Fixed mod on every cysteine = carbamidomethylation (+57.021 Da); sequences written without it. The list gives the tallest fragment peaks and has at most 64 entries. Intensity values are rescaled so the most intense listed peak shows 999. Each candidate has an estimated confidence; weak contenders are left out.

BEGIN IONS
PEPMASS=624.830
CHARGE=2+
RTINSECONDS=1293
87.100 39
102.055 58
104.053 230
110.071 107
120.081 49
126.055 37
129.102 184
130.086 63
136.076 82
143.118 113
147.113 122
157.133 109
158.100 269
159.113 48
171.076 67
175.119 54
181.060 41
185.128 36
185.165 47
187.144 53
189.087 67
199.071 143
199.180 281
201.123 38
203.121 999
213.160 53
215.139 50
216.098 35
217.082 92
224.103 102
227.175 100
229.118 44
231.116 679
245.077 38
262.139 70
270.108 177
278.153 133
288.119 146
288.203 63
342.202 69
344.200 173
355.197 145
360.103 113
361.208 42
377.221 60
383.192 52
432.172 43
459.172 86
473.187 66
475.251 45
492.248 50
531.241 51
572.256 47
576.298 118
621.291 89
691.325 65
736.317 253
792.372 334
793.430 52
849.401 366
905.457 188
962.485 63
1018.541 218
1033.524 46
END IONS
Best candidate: MVLITDTNVDK (confidence 0.99)
PTMs: none
Molecular formula: C53H93N13O19S
Protein: 3-dehydroquinate synthase (aroB, A3DDJ2)
Species: Acetivibrio thermocellus
Precursor neutral mass: 1247.645 Da
Order not fixed by the main ion series: M1-V2
Fragment assignments: a2 203.121, b2 231.116, y7 792.372, internal LI-CO 199.180, M immonium 104.053, y9 1018.541, y8 905.457, y1-H2O 129.102, b3 344.200, y1 147.113, y5 576.298, internal LI 227.175, y2 262.139, y6 691.325, y1-NH3 130.086, internal IT-CO 187.144, internal VL 213.160, internal IT 215.139, internal VL-CO 185.165, y4 475.251, internal TDTN 432.172, y3 361.208, internal TN 216.098
Probable co-eluting peptide: ESAIIDEDVMK (2+, m/z 625.30): b2 217.082, y2 278.153, b3 288.119, y3 377.221, y4 492.248, y5 621.291, y6 736.317, y7 849.401, y8 962.485, y9 1033.524

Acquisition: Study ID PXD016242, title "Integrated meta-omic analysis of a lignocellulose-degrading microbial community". Digestion of the proteins employed trypsin. Fragment spectra were generated by HCD and measured on Q Exactive.